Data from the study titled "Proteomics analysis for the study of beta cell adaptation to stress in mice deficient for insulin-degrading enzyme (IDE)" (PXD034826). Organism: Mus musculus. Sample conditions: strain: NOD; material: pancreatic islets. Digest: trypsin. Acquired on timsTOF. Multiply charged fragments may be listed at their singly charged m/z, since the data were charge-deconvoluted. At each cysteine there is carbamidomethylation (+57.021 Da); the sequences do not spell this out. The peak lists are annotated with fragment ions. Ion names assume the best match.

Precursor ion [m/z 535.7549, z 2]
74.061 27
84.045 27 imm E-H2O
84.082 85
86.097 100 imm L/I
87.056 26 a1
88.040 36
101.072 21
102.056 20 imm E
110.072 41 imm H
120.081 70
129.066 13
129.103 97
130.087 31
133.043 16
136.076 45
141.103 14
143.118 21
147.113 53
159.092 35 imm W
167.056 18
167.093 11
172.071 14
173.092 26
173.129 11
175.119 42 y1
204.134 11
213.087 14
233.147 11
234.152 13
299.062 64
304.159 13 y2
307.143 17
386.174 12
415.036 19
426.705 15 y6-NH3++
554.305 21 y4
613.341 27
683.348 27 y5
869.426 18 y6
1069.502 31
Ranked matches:
1) NSWELHER (very strong, 99%)
Chemical formula: C46H67N15O15
Calculated monoisotopic mass: 1069.4941 Da
Mass error: +1.1 ppm
Explained intensity: 32%
Cleavages seen: 5 of 7
Protein match: Golgb1 protein (Golgb1, B2RWW2)
Neutral mass: 1069.495 Da
Residues the ladder does not order: N1-S2, L5-H6